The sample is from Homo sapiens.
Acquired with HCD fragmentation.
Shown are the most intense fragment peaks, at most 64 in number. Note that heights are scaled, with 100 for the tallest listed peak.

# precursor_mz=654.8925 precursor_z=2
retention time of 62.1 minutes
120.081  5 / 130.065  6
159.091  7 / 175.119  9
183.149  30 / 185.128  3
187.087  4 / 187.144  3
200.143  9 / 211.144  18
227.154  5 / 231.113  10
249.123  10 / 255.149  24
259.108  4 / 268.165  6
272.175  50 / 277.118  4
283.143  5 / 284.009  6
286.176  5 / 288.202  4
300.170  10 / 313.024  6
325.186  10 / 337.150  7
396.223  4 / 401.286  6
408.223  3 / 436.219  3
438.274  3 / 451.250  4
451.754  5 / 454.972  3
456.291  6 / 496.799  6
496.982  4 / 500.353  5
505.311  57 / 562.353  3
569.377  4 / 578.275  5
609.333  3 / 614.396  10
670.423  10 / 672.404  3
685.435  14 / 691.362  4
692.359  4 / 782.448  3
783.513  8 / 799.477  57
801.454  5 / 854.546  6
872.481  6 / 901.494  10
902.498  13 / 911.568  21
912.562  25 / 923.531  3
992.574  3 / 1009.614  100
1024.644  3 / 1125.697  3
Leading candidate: WLPLNANVLLR
Conf.: 99%
Other possibilities: none found
Modifications: none
Mass error: -0.7 ppm
Matched intensity: 62%
Cleavages seen: 9 of 10
Source protein: Antigen peptide transporter 2 (TAP2, Q03519)
Protein's organism: Homo sapiens
Neutral mass: 1307.770 Da
Residues whose order the peaks leave open: W1-L2
Fragment assignments:
120.081  5 = n/a / 130.065  6 = n/a
159.091  7 = imm(W) / 175.119  9 = y1
183.149  30 = LP-CO internal / 185.128  3 = n/a
187.087  4 = n/a / 187.144  3 = n/a
200.143  9 = n/a / 211.144  18 = LP internal
227.154  5 = n/a / 231.113  10 = n/a
249.123  10 = n/a / 255.149  24 = n/a
259.108  4 = n/a / 268.165  6 = n/a
272.175  50 = a2 / 277.118  4 = n/a
283.143  5 = n/a / 284.009  6 = n/a
286.176  5 = n/a / 288.202  4 = y2
300.170  10 = b2 / 313.024  6 = n/a
325.186  10 = PLN internal / 337.150  7 = n/a
396.223  4 = PLNA internal / 401.286  6 = y3
408.223  3 = n/a / 436.219  3 = n/a
438.274  3 = LPLN internal / 451.250  4 = n/a
451.754  5 = n/a / 454.972  3 = n/a
456.291  6 = n/a / 496.799  6 = y9-NH3²⁺
496.982  4 = n/a / 500.353  5 = y4
505.311  57 = y9²⁺ / 562.353  3 = n/a
569.377  4 = n/a / 578.275  5 = n/a
609.333  3 = PLNANV internal / 614.396  10 = y5
670.423  10 = n/a / 672.404  3 = n/a
685.435  14 = y6 / 691.362  4 = n/a
692.359  4 = n/a / 782.448  3 = y7-NH3
783.513  8 = n/a / 799.477  57 = y7
801.454  5 = n/a / 854.546  6 = n/a
872.481  6 = n/a / 901.494  10 = n/a
902.498  13 = n/a / 911.568  21 = n/a
912.562  25 = y8 / 923.531  3 = n/a
992.574  3 = n/a / 1009.614  100 = y9
1024.644  3 = n/a / 1125.697  3 = n/a